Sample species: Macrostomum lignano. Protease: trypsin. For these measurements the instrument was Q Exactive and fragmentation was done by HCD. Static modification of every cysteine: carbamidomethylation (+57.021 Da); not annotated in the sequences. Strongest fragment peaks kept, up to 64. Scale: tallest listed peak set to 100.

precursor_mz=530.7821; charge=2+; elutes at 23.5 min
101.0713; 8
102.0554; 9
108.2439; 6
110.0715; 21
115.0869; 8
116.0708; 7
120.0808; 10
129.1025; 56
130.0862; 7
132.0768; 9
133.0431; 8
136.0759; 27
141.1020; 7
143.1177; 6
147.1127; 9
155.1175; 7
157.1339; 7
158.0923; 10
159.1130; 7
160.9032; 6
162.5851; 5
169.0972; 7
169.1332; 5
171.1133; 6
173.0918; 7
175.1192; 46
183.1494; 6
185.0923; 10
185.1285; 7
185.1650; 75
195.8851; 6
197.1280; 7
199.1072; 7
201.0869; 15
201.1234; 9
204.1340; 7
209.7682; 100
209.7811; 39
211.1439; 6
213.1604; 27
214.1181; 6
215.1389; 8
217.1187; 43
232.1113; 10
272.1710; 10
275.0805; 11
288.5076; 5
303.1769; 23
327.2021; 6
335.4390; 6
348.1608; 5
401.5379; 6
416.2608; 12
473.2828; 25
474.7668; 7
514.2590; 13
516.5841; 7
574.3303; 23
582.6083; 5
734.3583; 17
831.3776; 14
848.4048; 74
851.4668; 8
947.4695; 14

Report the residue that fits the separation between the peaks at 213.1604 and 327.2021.
Measured gap 114.0417 versus residue mass 114.0429: a match to asparagine (N).

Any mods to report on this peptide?
Modifications to report: none.

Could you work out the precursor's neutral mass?
1059.550 Da [(m/z − 1.00728) × 2].

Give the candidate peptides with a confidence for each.
IVNCTGLGAR
Match probability: 99%
Other possibilities: none

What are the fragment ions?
[(133.0431, "imm C(cam)"), (158.0923, "y1-NH3"), (175.1192, "y1"), (185.1650, "a2"), (213.1604, "b2"), (303.1769, "y3"), (327.2021, "b3"), (416.2608, "y4"), (473.2828, "y5"), (574.3303, "y6"), (734.3583, "y7"), (831.3776, "y8-NH3"), (848.4048, "y8"), (947.4695, "y9")]

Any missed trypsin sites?
There are none.

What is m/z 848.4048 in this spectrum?
m/z 848.4048 = y8; the last 8 residues (NCTGLGAR), charge 1+.

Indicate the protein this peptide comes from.
FAD dependent oxidoreductase domain-containing protein (BOX15_Mlig021842g2, A0A267ERD7), residues 231 to 240 (shared; other genes: 3).